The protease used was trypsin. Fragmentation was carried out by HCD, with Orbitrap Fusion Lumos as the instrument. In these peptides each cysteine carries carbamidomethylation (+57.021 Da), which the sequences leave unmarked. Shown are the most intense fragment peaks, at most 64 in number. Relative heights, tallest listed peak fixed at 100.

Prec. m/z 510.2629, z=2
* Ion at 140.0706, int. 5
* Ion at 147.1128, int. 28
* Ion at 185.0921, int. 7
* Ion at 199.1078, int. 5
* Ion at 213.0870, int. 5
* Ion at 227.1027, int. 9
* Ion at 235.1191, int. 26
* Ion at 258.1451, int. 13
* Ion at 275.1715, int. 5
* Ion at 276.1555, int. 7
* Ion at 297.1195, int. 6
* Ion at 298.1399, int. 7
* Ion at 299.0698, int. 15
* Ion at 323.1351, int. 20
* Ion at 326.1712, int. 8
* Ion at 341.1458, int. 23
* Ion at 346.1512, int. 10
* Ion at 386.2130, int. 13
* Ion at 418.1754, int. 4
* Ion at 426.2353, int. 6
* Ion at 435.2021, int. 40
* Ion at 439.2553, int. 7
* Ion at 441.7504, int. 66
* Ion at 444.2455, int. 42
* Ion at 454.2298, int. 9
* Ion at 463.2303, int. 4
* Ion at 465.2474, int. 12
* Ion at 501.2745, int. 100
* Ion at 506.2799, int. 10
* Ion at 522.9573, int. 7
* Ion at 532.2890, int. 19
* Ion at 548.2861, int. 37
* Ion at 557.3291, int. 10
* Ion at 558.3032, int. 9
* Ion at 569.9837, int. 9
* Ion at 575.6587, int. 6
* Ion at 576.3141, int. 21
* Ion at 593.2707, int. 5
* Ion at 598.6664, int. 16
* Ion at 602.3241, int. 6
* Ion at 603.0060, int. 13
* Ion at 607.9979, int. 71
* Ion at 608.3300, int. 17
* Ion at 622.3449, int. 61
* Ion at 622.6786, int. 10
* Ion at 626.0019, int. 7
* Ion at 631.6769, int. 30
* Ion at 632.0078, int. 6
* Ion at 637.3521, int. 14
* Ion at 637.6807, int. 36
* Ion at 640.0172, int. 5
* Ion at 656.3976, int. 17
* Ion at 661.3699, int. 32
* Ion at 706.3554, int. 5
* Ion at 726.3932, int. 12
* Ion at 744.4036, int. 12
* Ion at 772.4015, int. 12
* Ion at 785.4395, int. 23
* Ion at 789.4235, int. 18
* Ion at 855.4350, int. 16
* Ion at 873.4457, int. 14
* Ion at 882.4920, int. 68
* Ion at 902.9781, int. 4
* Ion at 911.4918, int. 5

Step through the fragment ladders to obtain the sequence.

The precursor ion (m/z 510.2629, charge 2+) has a neutral mass of 1018.511 Da.

y fragments, read from the C-terminus, starting with one water and one proton (19.018):
y1 147.1128: +128.0950 = K
y2 275.1715: +128.0587 = Q
y3 435.2021: +160.0306 = C(+57.02)
y4 548.2861: +113.0840 = L/I
y5 661.3699: +113.0838 = L/I
y6 789.4235: +128.0536 = Q
From the end of the y ladder to the whole peptide (MH+): 230.10 = possibly E + T, or M + V (order not shown)

Sequence with mass gaps: <230.10>QLLCQK. I and L are not distinguished.

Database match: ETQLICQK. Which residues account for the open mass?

ET accounts for the 230.10 gap (calc. 230.090).
The whole peptide comes to 1018.512 Da, against 1018.511 measured.

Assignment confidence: confident
Peak assignments: 147.1128 y1, 275.1715 y2, 435.2021 y3, 548.2861 y4, 661.3699 y5, 789.4235 y6, 258.1451 y2-NH3, 418.1754 y3-NH3, 772.4015 y6-NH3, 873.4457 y7-NH3, 213.0870 b2-H2O, 341.1458 b3-H2O, 454.2298 b4-H2O
Probably mixed in: HPEVLPAEK [z=2] - 235.1191 b2, 276.1555 y2, 444.2455 y4, 463.2303 b4, 557.3291 y5, 576.3141 b5, 656.3976 y6, 744.4036 b7, 785.4395 y7, 882.4920 y8